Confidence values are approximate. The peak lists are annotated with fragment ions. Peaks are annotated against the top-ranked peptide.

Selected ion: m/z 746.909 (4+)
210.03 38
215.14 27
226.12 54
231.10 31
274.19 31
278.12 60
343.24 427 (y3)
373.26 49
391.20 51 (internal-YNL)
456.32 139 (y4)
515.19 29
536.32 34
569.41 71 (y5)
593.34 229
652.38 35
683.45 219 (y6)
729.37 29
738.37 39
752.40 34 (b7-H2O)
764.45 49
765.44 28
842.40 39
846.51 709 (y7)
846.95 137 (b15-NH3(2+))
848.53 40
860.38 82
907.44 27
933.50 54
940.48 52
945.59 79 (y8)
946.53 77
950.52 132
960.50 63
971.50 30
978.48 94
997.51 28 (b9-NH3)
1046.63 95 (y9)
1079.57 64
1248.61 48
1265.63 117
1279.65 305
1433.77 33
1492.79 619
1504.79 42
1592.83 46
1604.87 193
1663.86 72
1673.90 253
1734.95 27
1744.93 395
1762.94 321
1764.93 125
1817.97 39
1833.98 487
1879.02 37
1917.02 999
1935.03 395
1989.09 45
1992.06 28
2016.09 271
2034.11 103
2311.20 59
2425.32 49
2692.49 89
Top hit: [Carbamidomethyl]-AVDQSVLLMRPEAELSAATVYNLLPVK, very low / AVD[Carbamidomethyl]QSVLLMRPEAELSAATVYNLLPVK, very low
Localization is not certain.

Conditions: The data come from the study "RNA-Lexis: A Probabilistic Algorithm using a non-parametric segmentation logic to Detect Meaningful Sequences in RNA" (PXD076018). Source organism: Homo sapiens. Digested with trypsin. Tandem mass spectra were obtained on Orbitrap Exploris 480. These are deconvoluted peaks, so an ion of higher charge, the precursor included, can appear at its 1+ m/z.